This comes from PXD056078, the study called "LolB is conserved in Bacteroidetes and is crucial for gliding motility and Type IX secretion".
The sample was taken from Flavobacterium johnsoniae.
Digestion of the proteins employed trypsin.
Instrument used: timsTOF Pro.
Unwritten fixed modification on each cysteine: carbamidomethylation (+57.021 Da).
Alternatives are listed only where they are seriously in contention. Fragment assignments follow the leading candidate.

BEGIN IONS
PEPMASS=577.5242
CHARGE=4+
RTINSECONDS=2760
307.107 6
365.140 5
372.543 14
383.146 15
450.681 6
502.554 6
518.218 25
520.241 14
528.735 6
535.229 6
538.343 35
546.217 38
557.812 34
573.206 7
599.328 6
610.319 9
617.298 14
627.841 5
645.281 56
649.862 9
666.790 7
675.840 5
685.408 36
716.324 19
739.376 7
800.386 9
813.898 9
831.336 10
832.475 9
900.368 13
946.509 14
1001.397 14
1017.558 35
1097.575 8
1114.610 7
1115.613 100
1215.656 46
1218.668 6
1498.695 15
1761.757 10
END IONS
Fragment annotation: 538.343 is y4+, 685.408 is y5+ +F, 832.475 is y6+ +F, 946.509 is y7+ +N, 1017.558 is y8+ +A, 1114.610 is y9+ +P, 557.812 is y9++, 1215.656 is y10+ +T, 383.146 is b3+ +HNM, 546.217 is b4+ +Y, 645.281 is b5+ +V, 716.324 is b6+ +A, 831.336 is b7+ +D, 1097.575 is y9-NH3+, 599.328 is y10-H2O++, 649.862 is y11-H2O++, 365.140 is b3-H2O+, 518.218 is a4+
Possible sequences:
- HNMYVADCTTPANFFHLLR (confidence 0.99)
Mods: only the fixed ones | Formula: C103H151N29O28S2 | Share of listed intensity explained: 59% | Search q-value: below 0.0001 | Precursor neutral mass: 2306.068 Da | Order taken from the database: H1-M3, C8-T9, H16-R19